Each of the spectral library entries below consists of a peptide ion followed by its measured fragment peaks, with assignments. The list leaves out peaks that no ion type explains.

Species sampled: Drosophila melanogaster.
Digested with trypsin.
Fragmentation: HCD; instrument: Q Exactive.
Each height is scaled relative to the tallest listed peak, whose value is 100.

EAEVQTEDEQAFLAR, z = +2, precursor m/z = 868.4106
101.071 16 imm(Q)
102.055 37 a1
120.081 10 imm(F)
173.092 24 a2
175.119 31 y1
183.076 43 b2-H2O
201.087 44 b2
201.123 15 internal EV-CO
211.106 10 internal EV-H2O
228.134 15 internal VQ
229.116 13 internal EV
246.156 24 y2
312.119 48 b3-H2O
330.129 78 b3
359.239 23 y3
411.187 12 b4-H2O
506.309 21 y4
577.347 24 y5
645.308 11 y11-H2O^2+
705.404 23 y6
834.447 37 y7
949.474 43 y8
1078.516 43 y9
1179.564 100 y10
1289.613 18 y11-H2O
1290.604 38 y11-NH3
1307.620 52 y11
1406.694 17 y12
ID confidence: 99%

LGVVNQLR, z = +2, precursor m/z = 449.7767
143.118 22 a2
171.112 23 b2
175.119 84 y1
270.180 23 b3
288.202 17 y2
530.303 64 y4
629.372 90 y5
728.445 17 y6
785.462 100 y7
ID confidence: 99%

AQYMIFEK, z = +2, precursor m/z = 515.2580
120.081 52 imm(F)
129.102 86 y1-H2O
130.086 60 y1-NH3
136.075 48 imm(Y)
147.112 84 y1
183.076 85 b2-NH3
200.102 100 b2
258.144 35 y2-H2O
261.159 20 internal IF
267.116 33 internal YM-CO
276.155 36 y2
295.110 59 internal YM
408.194 21 internal YMI
423.223 86 y3
536.307 40 y4
667.349 34 y5
830.409 51 y6
ID confidence: 99%

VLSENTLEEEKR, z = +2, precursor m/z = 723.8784
175.119 36 y1
185.165 100 a2
189.087 10 internal SE-CO
201.123 12 internal LS
213.160 41 b2
217.082 16 internal SE
300.191 10 b3
303.214 24 y2
329.183 7 internal NTL
432.257 10 y3
509.762 7 y8^2+
561.300 16 y4
609.286 10 y10-NH3^2+
617.800 19 y10^2+
674.344 11 y11^2+
690.342 27 y5
803.427 26 y6
904.471 23 y7
1001.496 13 y8-NH3
1018.516 35 y8
1147.556 14 y9
1234.592 73 y10
ID confidence: 99%

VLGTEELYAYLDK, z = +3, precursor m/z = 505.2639
102.055 13 imm(E)
129.102 20 y1-H2O
130.086 8 y1-NH3
136.076 100 imm(Y)
143.117 4 internal LG-CO
147.113 16 y1
159.076 4 internal GT
171.112 4 internal LG
185.165 16 a2
207.113 20 internal YA-CO
213.160 7 b2
235.107 18 internal YA
241.081 4 internal EE-H2O
244.129 4 y2-H2O
249.159 11 internal LY-CO
259.092 6 internal EE
262.139 25 y2
277.154 7 internal LY
375.223 18 y3
398.170 8 internal YAY
538.287 18 y4
609.324 23 y5
611.306 5 b6-H2O
629.313 5 b6
772.386 16 y6
ID confidence: 99%

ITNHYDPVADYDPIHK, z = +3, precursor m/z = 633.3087
110.071 64 imm(H)
129.102 52 y1-H2O
130.086 17 y1-NH3
136.076 100 imm(Y)
147.113 27 y1
187.144 41 a2
197.128 19 b2-H2O
215.139 22 b2
266.161 23 y2-H2O
284.171 48 y2
494.308 60 y4
726.315 17 b6-H2O
744.329 64 b6
772.398 20 y6
841.382 22 b7
887.423 17 y7
958.463 35 y8
ID confidence: 99%